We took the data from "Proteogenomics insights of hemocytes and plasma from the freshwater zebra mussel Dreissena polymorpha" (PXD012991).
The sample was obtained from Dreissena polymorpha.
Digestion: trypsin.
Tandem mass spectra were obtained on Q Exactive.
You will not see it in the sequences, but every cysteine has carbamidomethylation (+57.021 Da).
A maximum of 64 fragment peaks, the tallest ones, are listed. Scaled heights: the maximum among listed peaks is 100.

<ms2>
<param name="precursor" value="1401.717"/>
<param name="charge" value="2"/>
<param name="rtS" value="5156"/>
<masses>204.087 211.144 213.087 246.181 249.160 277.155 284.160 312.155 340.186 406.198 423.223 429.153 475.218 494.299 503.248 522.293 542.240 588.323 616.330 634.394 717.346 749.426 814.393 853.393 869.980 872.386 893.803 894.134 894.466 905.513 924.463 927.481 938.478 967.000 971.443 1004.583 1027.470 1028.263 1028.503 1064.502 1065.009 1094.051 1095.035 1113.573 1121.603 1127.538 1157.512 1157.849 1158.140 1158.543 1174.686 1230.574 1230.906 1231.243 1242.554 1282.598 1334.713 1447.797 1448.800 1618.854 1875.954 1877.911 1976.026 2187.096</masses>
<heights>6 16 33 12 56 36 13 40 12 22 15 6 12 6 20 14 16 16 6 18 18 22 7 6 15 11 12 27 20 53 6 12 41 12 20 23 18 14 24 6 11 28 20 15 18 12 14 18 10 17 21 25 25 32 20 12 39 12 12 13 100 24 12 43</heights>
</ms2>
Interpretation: YIEPIPDVPCGNICGLVGVDQFLVK
Confidence in the match: 99%
Could also be: -
Mods: only the fixed ones
Formula: C127H200N30O37S2
Share of listed intensity explained: 57%
Bonds covered: 14 of 24
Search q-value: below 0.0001
Protein: Tr-type G domain-containing protein (DPMN_107685, A0A9D4K7C8)
Neutral mass: 2801.419 Da
Annotation: 246.181 [y2]; 634.394 [y5]; 749.426 [y6]; 905.513 [y8]; 1004.583 [y9]; 1174.686 [y11]; 1334.713 [y12]; 1447.797 [y13]; 1618.854 [y15]; 1875.954 [y17]; 938.478 [y17^2]; 2187.096 [y20]; 1094.051 [y20^2]; 277.155 [b2]; 406.198 [b3]; 503.248 [b4]; 616.330 [b5]; 927.481 [b8]; 249.160 [a2]; 211.144 [int PI]; 213.087 [int PD]; 312.155 [int PDV]; 340.186 [int IEP]; 423.223 [int PIPD]; 429.153 [int PCGN]; 522.293 [int PIPDV]; 542.240 [int PCGNI]; 1448.800 [y13 iso1]